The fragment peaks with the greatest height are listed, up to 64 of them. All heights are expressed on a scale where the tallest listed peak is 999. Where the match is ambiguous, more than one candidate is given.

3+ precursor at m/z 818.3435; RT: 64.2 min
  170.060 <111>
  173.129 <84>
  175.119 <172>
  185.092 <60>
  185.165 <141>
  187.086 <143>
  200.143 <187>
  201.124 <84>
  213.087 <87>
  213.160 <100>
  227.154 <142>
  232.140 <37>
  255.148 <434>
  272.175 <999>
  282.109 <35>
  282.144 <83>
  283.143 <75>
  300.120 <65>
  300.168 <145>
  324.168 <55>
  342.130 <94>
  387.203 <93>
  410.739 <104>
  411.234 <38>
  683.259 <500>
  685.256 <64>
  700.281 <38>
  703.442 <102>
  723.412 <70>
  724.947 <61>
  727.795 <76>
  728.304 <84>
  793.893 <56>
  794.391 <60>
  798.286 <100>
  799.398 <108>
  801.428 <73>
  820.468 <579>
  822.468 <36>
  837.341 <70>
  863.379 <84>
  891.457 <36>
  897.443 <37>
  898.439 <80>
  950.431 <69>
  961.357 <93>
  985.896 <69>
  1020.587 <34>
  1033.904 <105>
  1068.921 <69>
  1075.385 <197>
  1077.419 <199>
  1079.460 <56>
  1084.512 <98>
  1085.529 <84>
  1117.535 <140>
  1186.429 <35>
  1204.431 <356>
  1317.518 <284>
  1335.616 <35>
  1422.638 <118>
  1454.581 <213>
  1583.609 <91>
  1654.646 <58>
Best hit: WISPDEAAEHLENYDGC[+57.0215]M[+31.9898]AGR - very likely
PTMs: carbamidomethylation on C17 and dioxidation on M18 | Calculated monoisotopic mass: 2452.0060 Da | Error: +1.1 ppm | Matched intensity: 53% | Backbone bonds with an ion: 13 of 20 | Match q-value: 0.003 | Organism: Dreissena polymorpha | Measured neutral mass: 2452.009 Da | Order not shown by the fragments: W1-I2, P4-A7, G16-A19
Identified fragments: 175.12: y1 +R, 232.14: y2 +G, 683.26: y6, 342.13: y6 2+, 798.29: y7 +D, 961.36: y8 +Y, 1075.39: y9 +N, 1204.43: y10 +E, 1317.52: y11 +L, 1454.58: y12 +H, 727.80: y12 2+, 1583.61: y13 +E, 1654.65: y14 +A, 1033.90: y18 2+, 1077.42: y19 2+ +S, 300.17: b2 +WI, 387.20: b3 +S, 1186.43: y10-H2O, 1068.92: y19-NH3 2+, 985.90: b17-NH3 2+, 272.18: a2, 173.13: internal IS-CO, 185.09: internal SP, 201.12: internal IS, 213.09: internal PD, 282.11: internal SPD-H2O, 300.12: internal SPD

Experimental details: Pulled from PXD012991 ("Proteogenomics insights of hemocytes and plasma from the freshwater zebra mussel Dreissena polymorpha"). The sample analysed here came from Dreissena polymorpha. Proteins were cut into peptides with trypsin. The instrument was Q Exactive.